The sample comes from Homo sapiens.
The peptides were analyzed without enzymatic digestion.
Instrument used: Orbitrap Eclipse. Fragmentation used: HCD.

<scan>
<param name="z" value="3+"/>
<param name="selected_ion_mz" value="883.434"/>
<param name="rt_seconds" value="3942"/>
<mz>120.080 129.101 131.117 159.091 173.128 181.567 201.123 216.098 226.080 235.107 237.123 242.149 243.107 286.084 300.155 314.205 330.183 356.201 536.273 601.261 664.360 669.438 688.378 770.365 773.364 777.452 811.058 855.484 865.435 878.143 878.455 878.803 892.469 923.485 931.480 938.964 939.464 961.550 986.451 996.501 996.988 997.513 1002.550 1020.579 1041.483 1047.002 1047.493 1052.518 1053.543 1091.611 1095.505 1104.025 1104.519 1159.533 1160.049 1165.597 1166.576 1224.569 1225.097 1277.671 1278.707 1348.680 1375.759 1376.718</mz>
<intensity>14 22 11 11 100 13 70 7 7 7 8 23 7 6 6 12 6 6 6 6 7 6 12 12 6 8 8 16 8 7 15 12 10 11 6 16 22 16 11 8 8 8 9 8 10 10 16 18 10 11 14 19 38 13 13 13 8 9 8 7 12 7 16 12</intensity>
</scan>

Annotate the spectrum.
y2	237.123
y5	536.273
y6	664.360
y7	777.452
y8	892.469
y9	1020.579
y10	1091.611
y11	1277.671
y17^2	938.964
y19^2	1047.002
y20^2	1104.025
y22^2	1224.569
b2	201.123
b3	314.205
y9-H2O	1002.550
y20-NH3^2	1095.505
y21-NH3^2	1159.533
a2	173.128
internal-NT	216.098
internal-LQ	242.149
internal-QN	243.107
internal-LAD	300.155
Imm-F	120.080
Imm-W	159.091
y17^2+i	939.464
y20^2+i	1104.519

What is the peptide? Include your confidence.
TVLQNTDGNNNEAWAKDLKLADFA
Probability correct: 99%

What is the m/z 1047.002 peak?
m/z 1047.002 represents y19^2, namely the last 19 residues (TDGNNNEAWAKDLKLADFA), charge 2+.

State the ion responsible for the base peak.
The signal at m/z 173.128 is annotated a2: the first 2 residues (TV), charge 1+, minus CO.

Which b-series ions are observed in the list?
b2 and b3.

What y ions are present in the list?
y2, y5, y6, y7, y8, y9, y10, y11, y17, y19, y20 and y22.